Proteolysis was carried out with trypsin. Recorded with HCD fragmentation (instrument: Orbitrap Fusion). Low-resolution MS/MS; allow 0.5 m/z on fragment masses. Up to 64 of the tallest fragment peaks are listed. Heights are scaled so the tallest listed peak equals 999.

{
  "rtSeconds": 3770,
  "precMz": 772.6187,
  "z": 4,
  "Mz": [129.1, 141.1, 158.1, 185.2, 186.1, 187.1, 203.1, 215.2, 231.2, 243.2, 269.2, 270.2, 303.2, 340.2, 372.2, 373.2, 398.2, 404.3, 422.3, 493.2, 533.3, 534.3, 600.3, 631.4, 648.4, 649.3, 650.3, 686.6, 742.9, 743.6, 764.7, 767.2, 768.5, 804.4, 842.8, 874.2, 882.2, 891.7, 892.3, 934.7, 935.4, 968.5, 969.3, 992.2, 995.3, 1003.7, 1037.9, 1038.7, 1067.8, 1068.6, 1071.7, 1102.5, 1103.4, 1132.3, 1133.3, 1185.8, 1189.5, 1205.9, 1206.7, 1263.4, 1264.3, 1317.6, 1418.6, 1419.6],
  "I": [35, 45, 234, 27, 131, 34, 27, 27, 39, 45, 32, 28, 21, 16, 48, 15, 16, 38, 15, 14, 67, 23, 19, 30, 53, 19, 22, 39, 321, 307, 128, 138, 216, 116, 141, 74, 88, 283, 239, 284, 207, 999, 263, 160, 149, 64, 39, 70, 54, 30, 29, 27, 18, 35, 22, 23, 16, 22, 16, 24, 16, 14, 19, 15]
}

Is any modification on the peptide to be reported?
No reportable modification.

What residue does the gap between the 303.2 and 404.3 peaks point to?
Spacing 101.1 -> threonine (T), residue mass 101.0.

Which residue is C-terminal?
R, arginine.

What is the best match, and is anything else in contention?
NATEFDFEKDKYDIRIPEDLDETAGR
Confidence: 99%
Runners-up: n/a

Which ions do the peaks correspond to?
158.1 a2 or y1-NH3; 186.1 b2; 215.2 y2-NH3; 269.2 b3-H2O; 303.2 y3; 404.3 y4; 533.3 y5; 534.3 y5 13C; 648.4 y6; 649.3 y6 13C; 650.3 a6; 686.6 y12²⁺; 742.9 y13²⁺; 768.5 parent-H2O⁴⁺; 804.4 y20³⁺; 842.8 y21³⁺; 882.2 y15²⁺; 891.7 y22³⁺; 934.7 y23³⁺; 968.5 y24³⁺; 992.2 y25³⁺; 1003.7 y17²⁺; 1067.8 y18²⁺; 1102.5 y10; 1103.4 y10 13C; 1132.3 y19²⁺; 1205.9 y20²⁺; 1263.4 y21²⁺

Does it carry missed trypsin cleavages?
3, after K9, K11 and R15.

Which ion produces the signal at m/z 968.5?
Peak at m/z 968.5, assigned y24³⁺: the last 24 residues (TEFDFEKDKYDIRIPEDLDETAGR), charge 3+.